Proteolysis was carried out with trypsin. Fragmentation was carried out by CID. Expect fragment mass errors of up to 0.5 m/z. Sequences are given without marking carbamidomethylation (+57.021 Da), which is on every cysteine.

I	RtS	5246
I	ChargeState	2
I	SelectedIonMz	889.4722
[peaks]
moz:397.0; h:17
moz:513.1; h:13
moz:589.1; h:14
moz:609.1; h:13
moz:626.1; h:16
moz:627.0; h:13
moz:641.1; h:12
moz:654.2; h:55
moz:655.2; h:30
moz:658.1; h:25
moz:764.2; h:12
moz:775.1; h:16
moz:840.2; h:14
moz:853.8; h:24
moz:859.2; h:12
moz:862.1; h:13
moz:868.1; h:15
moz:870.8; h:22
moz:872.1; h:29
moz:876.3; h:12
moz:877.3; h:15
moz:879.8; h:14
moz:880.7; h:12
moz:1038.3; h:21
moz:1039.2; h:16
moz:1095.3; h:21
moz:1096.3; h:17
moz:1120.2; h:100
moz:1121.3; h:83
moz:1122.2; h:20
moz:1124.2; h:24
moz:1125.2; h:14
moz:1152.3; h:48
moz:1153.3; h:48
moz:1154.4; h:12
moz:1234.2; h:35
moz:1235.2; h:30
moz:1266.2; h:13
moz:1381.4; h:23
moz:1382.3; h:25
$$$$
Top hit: APVEFNPFTSVLDTLK (90%)
Mods: none | Molecular formula: C83H128N18O25 | Matched intensity: 42% | Bonds covered: 7 of 15 | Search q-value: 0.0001 | Neutral mass: 1776.930 Da | Stretches of unproven order: P2-E4, P7-F8, S10-V11, L12-K16
Fragment annotation: 397.0 [b4+], 589.1 [y5+], 641.1 [b6-NH3+], 658.1 [b6+], 775.1 [y7+], 853.8 [y15++], 859.2 [y8-NH3+], 876.3 [y8+], 1120.2 [y10+], 1121.3 [y10+ M+1], 1234.2 [y11+], 1235.2 [y11+ M+1], 1381.4 [y12+]